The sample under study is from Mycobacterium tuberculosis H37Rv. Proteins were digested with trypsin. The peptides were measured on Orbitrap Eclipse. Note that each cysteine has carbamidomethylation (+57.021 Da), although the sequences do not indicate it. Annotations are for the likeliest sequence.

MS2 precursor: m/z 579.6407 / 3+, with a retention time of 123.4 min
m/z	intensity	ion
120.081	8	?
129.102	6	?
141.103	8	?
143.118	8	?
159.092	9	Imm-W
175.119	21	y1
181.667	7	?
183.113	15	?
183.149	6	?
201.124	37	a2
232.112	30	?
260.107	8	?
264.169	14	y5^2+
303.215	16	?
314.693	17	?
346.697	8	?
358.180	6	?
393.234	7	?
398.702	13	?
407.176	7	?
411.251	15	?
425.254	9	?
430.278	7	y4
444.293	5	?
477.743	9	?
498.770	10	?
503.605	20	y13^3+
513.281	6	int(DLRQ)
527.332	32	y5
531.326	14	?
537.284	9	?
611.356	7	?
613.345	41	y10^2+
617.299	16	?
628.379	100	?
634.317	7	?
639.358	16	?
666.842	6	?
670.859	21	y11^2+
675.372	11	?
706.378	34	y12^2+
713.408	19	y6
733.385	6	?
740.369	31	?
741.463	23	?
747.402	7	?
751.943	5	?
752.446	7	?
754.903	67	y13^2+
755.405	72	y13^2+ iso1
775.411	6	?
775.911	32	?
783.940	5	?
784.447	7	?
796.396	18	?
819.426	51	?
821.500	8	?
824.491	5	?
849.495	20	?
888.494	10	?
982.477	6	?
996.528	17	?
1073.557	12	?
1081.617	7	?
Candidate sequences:
1. EVPADLRQDWPAALR | very strong
Chemical formula: C77H121N23O23 | Precursor mass error: -0.2 ppm | Explained intensity: 37% | Cleavages seen: 8 of 14 | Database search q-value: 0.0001 | Species: Mycobacterium tuberculosis | Neutral mass: 1735.900 Da | Stretches of unproven order: E1-V2, L6-D9, A12-L14
Probably mixed in: AVNRPTPLM[+15.9949]LPSVAVR (3+, m/z 579.67): y4 444.293, y5 531.326, y6 628.379, b6 639.358, y7 741.463, b8 849.495, y8 888.494, b9 996.528